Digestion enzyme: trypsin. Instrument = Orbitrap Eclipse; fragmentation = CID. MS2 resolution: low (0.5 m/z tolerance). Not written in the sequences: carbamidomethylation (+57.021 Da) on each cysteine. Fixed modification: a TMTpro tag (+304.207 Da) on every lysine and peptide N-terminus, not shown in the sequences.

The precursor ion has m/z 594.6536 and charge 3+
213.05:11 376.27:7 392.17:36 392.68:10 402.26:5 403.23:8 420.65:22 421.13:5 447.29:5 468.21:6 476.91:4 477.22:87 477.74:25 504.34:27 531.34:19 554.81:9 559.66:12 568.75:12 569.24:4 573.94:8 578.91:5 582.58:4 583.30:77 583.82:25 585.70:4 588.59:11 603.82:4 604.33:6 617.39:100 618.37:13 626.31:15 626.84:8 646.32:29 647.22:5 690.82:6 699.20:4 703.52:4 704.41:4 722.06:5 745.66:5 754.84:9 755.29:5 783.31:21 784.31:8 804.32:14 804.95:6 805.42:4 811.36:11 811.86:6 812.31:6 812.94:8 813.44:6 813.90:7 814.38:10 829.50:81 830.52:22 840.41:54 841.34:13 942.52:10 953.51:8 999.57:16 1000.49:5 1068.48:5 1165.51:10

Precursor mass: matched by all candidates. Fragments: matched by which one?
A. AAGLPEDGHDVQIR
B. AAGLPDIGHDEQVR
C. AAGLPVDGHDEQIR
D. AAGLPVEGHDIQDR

B - AAGLPDIGHDEQVR.

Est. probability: 0.99
Assigned peaks: b1 376.27; y6 2+ 392.17; y3 402.26; y7 2+ 420.65; b2 447.29; y8-H2O 2+ 468.21; y8 2+ 477.22; b3 504.34; y4 531.34; b9 2+ 568.75; y10 2+ 583.30; b4 617.39; b4 13C 618.37; b10 2+ 626.31; y5 646.32; y5 13C 647.22; b11 2+ 690.82; b12 2+ 754.84; y6 783.31; y6 13C 784.31; b13 2+ 804.32; b6 829.50; b6 13C 830.52; y7 840.41; y7 13C 841.34; b7 942.52; y8 953.51; b8 999.57; b8 13C 1000.49; y9 1068.48; y10 1165.51